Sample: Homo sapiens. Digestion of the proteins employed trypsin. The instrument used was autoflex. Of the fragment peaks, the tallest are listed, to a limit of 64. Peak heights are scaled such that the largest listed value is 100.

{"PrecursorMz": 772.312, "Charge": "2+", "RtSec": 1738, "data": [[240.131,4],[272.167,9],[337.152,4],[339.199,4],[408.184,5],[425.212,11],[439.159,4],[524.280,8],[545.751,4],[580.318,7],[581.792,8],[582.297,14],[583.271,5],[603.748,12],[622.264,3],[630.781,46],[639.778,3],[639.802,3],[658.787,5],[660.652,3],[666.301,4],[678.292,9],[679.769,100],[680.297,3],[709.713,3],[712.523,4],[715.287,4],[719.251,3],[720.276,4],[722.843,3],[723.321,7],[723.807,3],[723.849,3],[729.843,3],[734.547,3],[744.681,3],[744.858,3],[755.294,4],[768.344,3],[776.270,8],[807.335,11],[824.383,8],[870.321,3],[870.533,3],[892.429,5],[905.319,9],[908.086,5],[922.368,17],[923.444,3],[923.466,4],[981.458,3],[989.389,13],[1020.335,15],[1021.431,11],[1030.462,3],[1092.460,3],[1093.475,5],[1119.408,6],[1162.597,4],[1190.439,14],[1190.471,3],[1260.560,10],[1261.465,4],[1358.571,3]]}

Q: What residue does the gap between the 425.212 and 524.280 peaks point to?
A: Observed 99.068, residue mass 99.068, matched to valine (V).

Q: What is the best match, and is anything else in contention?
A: NAPAAVDEGS(ph)IS(ph)PR, 0.99

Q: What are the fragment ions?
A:
240.131 APA internal
272.167 y2
337.152 b4-NH3
339.199 PAAV internal
408.184 b5-NH3
425.212 b5
524.280 b6
583.271 PAAVDE internal
630.781 y12-H3PO4++
666.301 y13-H3PO4++
678.292 y6-H3PO4
679.769 y12++
715.287 y13++
719.251 y5
723.321 p-H3PO4++
768.344 b8
776.270 y6
807.335 y7-H3PO4
905.319 y7
922.368 y8-H3PO4
1020.335 y8
1021.431 y9-H3PO4
1092.460 y10-H3PO4
1119.408 y9
1190.439 y10
1260.560 y12-H3PO4
1261.465 y11